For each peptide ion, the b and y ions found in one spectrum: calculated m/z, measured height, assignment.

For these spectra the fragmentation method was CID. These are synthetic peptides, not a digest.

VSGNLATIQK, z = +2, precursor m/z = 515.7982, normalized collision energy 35
147.113	14	y1
187.108	170	b2
244.129	9	b3
275.171	98	y2
337.216	4	y6(2+)
358.172	96	b4
388.255	133	y3
394.237	10	y7(2+)
422.748	112	y8(2+)
466.264	157	y9(2+)
471.256	269	b5
489.303	599	y4
542.293	193	b6
560.340	999	y5
643.341	29	b7
673.424	293	y6
756.425	49	b8
787.467	106	y7
844.489	812	y8
884.484	114	b9
931.521	329	y9

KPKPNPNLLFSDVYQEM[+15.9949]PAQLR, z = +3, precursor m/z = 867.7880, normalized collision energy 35
244.153	2	y4(2+)
283.176	1	b5(2+)
288.203	61	y2
292.679	2	y5(2+)
354.250	7	b3
366.197	7	y6(2+)
416.262	44	y3
445.266	12	b8(2+)
451.303	7	b4
487.299	29	y4
494.748	25	y8(2+)
501.808	29	b9(2+)
565.346	15	b5
575.343	55	b10(2+)
576.279	52	y9(2+)
584.352	661	y5
618.859	32	b11(2+)
625.814	30	y10(2+)
662.398	18	b6
676.372	173	b12(2+)
683.327	15	y11(2+)
725.906	478	b13(2+)
726.843	49	y12(2+)
731.387	220	y6
776.441	43	b7
800.377	48	y13(2+)
807.438	435	b14(2+)
860.429	95	y7
871.467	11	b15(2+)
889.525	51	b8
913.461	10	y15(2+)
935.989	400	b16(2+)
970.483	27	y16(2+)
988.488	244	y8
1002.609	61	b9
1009.506	999	b17(2+)
1058.033	30	b18(2+)
1093.551	167	b19(2+)
1124.557	28	y19(2+)
1149.678	63	b10
1151.551	293	y9
1157.580	338	b20(2+)
1188.604	124	y20(2+)
1214.122	205	b21(2+)
1236.710	38	b11
1250.620	45	y10
1351.737	27	b12
1365.647	23	y11
1450.805	56	b13
1452.679	37	y12
1599.747	15	y13
1613.869	24	b14
1712.831	4	y14
1741.927	6	b15
1825.915	1	y15
1870.970	2	b16

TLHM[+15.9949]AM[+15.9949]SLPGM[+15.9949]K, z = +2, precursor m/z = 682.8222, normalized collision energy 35
215.139	6	b2
294.148	37	y2
351.170	34	y3
352.198	146	b3
359.157	36	b6(2+)
398.191	101	y7(2+)
402.673	7	b7(2+)
448.222	563	y4
459.215	19	b8(2+)
499.233	92	b4
507.227	32	y9(2+)
507.741	32	b9(2+)
536.252	126	b10(2+)
561.307	80	y5
570.270	87	b5
575.756	999	y10(2+)
609.769	118	b11(2+)
632.298	86	y11(2+)
648.339	168	y6
717.306	43	b6
795.374	190	y7
804.338	29	b7
866.411	116	y8
917.422	499	b8
1013.446	157	y9
1014.475	63	b9
1071.496	37	b10
1150.505	30	y10
1218.532	111	b11
1263.589	11	y11

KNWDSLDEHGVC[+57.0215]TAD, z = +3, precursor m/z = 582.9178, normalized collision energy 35
205.082	6	y2
215.116	9	b3(2+)
243.145	2	b2
306.130	16	y3
316.145	5	b5(2+)
380.158	1	y7(2+)
429.224	9	b3
430.201	1	b7(2+)
444.679	5	y8(2+)
466.160	107	y4
494.722	13	b8(2+)
502.193	35	y9(2+)
563.252	31	b9(2+)
565.229	94	y5
602.251	2	y11(2+)
622.250	3	y6
631.283	9	b5
641.297	158	b11(2+)
721.312	116	b12(2+)
744.367	15	b6
752.804	33	y13(2+)
759.309	8	y7
771.836	219	b13(2+)
807.354	999	b14(2+)
809.826	64	y14(2+)
859.394	1	b7
888.352	14	y8
1003.379	2	y9